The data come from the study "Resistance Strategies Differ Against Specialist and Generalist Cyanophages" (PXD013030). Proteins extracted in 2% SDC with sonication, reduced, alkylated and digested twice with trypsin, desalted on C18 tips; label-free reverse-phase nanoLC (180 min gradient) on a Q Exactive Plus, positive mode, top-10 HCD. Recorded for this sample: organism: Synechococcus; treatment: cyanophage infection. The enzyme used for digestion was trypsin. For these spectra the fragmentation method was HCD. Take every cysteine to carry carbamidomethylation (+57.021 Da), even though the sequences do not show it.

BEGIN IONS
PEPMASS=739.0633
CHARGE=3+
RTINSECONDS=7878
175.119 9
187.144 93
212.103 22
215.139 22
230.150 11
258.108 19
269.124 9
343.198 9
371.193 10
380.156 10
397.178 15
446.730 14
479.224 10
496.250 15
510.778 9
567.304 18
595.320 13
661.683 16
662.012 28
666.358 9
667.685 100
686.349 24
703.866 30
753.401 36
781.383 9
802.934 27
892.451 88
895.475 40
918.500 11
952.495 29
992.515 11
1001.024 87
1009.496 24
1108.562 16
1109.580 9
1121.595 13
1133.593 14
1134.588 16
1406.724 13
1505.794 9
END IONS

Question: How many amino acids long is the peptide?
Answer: It contains 20 residues.

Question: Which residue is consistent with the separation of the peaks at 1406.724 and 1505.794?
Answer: With a residue mass of 99.068, valine (V) matches the gap of 99.070.

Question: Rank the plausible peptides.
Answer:
#1 TLPNGQVVGEVTKPETINYR, 99%

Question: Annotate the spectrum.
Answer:
175.119: y1
187.144: a2
212.103: PN internal
215.139: b2
230.150: TK internal
269.124: PNG internal
446.730: y7 2+
496.250: PNGQV internal
510.778: y8 2+
595.320: PNGQVV internal
666.358: y5
667.685: y18 3+
703.866: y12 2+
753.401: y13 2+
802.934: y14 2+
892.451: y7
895.475: y16 2+
952.495: y17 2+
992.515: y18-NH3 2+
1001.024: y18 2+
1121.595: y9
1406.724: y12
1505.794: y13